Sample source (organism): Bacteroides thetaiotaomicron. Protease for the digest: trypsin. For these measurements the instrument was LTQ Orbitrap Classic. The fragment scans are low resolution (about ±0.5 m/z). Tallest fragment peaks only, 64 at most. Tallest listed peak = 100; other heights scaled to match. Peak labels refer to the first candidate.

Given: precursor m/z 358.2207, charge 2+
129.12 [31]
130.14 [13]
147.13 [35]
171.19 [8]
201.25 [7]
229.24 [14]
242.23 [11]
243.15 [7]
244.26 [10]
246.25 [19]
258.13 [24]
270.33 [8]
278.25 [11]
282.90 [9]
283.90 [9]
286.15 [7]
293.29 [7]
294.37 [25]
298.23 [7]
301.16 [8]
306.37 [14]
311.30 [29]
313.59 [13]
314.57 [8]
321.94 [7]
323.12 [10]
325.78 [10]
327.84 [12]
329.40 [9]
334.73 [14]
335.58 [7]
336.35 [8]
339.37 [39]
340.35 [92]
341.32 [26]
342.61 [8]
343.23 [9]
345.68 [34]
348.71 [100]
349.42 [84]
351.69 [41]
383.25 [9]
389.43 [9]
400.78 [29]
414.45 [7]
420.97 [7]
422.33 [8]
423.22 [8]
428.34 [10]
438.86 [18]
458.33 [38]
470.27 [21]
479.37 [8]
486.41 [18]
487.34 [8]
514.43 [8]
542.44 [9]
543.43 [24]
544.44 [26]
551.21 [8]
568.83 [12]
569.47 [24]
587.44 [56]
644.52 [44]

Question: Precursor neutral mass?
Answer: Applying (m/z − 1.00728) × 2 yields 714.427 Da.

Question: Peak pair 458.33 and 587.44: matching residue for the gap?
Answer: The step is 129.11; glutamate (E) has residue mass 129.04 and matches it.

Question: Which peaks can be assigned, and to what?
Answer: y1 (147.13), y2 (246.25), y4 (458.33), y5 (587.44), y5²⁺ (294.37), y6 (644.52), b2 (129.12), b3 (258.13), b5 (470.27), b6 (569.47), y2-NH3 (229.24), prec-H2O²⁺ (349.42)

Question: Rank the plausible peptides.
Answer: AGEVIVK
Estimated probability: 90%
Other possibilities: nothing close

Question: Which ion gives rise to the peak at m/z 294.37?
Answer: The m/z 294.37 peak is y5²⁺, meaning the last 5 residues (EVIVK), charge 2+.

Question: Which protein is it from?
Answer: DNA-directed RNA polymerase subunit beta' (rpoC, Q8A470), residues 1110 to 1116.